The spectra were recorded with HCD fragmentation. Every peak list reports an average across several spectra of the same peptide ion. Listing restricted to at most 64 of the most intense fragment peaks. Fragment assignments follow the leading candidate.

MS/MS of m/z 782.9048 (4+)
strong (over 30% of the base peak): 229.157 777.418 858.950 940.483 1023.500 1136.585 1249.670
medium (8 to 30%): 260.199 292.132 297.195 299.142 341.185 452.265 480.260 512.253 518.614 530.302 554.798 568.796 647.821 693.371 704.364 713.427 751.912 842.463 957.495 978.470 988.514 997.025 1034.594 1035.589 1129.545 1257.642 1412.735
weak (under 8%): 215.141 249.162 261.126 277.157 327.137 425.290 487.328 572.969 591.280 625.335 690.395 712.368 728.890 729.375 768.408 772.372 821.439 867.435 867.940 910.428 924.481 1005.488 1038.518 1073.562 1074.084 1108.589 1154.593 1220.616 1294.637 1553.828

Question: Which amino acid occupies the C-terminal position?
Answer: Lysine, K.

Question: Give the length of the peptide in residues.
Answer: The peptide is 27 residues long.

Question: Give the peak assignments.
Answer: 260.20 = y2+ +LK, 487.33 = y4+ +NI, 713.43 = y6+ +PE, 842.46 = y7+ +E, 957.50 = y8+ +D, 1129.55 = y10+ +GD, 1257.64 = y11+ +K, 693.37 = y12++ +K, 728.89 = y13++ +A, 1553.83 = y14+ +P, 777.42 = y14++, 518.61 = y14+++, 858.95 = y15++ +Y, 572.97 = y15+++, 940.48 = y16++ +Y, 997.03 = y17++ +I, 1154.59 = y20++ +SDL, 729.38 = y25++++, 215.14 = b2+ +IT, 480.26 = b4+ +QH, 690.40 = b6+ +PL, 821.44 = b7+ +M, 1023.50 = b9+ +SD, 512.25 = b9++, 1136.59 = b10+ +L, 568.80 = b10++, 1249.67 = b11+ +I, 625.34 = b11++, 1412.74 = b12+ +Y, 768.41 = y14-H2O++, 988.51 = y17-NH3++, 1005.49 = b9-H2O+, 452.27 = a4+, 1108.59 = a10+, 249.16 = int IY-CO, 261.13 = int YP, 277.16 = int IY, 297.20 = int PAK, 299.14 = int YY-CO, 327.14 = int YY, 425.29 = int PAKK

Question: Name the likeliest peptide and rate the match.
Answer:
1. ITQHPLMSDLIYYPAKKGDDEPENILK - very high, 99%